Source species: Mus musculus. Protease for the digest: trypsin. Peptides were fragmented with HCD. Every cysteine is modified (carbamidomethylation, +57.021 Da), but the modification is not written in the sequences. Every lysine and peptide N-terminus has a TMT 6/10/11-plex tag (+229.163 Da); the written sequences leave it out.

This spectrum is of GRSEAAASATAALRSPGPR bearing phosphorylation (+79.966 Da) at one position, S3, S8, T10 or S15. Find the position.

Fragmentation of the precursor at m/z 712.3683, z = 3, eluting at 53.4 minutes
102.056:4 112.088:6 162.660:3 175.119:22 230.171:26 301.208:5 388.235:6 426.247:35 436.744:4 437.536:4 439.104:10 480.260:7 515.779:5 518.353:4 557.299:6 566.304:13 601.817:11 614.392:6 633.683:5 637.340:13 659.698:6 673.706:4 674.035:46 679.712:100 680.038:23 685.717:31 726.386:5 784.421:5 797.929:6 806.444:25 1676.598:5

For b10++ at 566.304, b11++ at 601.817 and b12++ at 637.340, S15 gives a match and placement on T10 gives none. The fragment evidence, b10++ at 566.304, b11++ at 601.817 and b12++ at 637.340, agrees with S15 but not with S8. When tested against b10++ at 566.304, b11++ at 601.817 and b12++ at 637.340, the placement at S15 holds and the placement at S3 does not. Answer: S15 (GRSEAAASATAALRS(ph)PGPR).

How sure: confident
Peak identities:
precursor-H3PO4+++: 679.712
y4: 426.247
whole tag: 230.171
b15-H3PO4++: 806.444
y1: 175.119
b12++: 637.340
b10++: 566.304
b11++: 601.817
b8++: 480.260
imm R-NH3: 112.088
b10-H2O++: 557.299
b9++: 515.779
b6-NH3: 784.421
b7++: 436.744
imm E: 102.056